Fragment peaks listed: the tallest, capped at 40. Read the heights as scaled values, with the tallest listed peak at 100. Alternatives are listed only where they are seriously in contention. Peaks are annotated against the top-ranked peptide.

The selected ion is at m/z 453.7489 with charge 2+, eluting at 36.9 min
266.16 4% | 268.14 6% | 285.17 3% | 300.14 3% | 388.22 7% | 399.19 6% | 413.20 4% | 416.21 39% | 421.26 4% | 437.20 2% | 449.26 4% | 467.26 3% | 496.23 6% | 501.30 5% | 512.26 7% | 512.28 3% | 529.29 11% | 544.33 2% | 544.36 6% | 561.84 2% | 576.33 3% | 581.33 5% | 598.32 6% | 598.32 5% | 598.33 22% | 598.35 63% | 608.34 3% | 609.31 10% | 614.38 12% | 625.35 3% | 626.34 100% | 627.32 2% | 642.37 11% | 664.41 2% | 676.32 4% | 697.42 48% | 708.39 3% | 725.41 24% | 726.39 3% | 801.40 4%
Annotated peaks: b2 +QR (285.17), b3 +M (416.21), b5 +PL (626.34), b6 +V (725.41), b2-NH3 (268.14), b3-NH3 (399.19), b4-NH3 (496.23), b5-H2O (608.34), b5-NH3 (609.31), b6-NH3 (708.39), a3 (388.22), a5 (598.35), a6 (697.42)
Call: QRMPLVY
Match probability: 95%
Molecular formula: C41H67N11O10S
Matched intensity: 69%
Backbone bonds with an ion: 4 of 6
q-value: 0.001
Cleavage: one end was not made by the enzyme
Residues the ladder does not order: Q1-R2, P4-L5

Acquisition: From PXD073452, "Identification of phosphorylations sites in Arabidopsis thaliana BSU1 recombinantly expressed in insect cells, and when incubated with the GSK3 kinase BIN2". organism=Arabidopsis thaliana. Protease used: chymotrypsin.